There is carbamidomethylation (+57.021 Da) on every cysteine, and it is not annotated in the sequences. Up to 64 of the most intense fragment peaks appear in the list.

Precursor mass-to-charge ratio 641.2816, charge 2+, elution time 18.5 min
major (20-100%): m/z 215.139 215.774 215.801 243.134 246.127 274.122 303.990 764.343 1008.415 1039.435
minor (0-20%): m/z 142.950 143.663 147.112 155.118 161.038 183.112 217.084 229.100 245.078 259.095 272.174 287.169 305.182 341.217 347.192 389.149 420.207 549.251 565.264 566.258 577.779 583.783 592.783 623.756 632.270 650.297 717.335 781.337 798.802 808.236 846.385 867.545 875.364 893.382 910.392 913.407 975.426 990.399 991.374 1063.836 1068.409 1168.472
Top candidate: IEEESEAM(ox)AEK
Confidence: 99%
PTMs: oxidation on M8
Chemical formula: C51H84N12O24S
Mass error: +3.5 ppm
Cleavages seen: 7 of 10
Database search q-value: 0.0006
Measured neutral mass: 1280.549 Da
Residues whose order the peaks leave open: S5-E6, A7-M8, A9-E10
Fragment annotation: a2+ = 215.139, y9+ = 1039.435, b2+ = 243.134, precursor-H2O++ = 632.270, y9-CH4SO+ = 975.426, y7+ = 781.337, y8+ = 910.392, y5+ = 565.264, y10+ = 1168.472, y8-CH4SO+ = 846.385, y3+ = 347.192, y1+ = 147.112

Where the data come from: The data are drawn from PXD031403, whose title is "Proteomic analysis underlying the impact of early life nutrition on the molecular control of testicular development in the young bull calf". In terms of species, the sample is from Bos taurus. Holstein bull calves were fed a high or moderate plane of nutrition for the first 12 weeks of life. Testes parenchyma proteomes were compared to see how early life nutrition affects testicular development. Conditions of this sample: material: testes parenchyma. Proteolytic enzyme: trypsin. For these measurements the instrument was Q Exactive and fragmentation was done by HCD.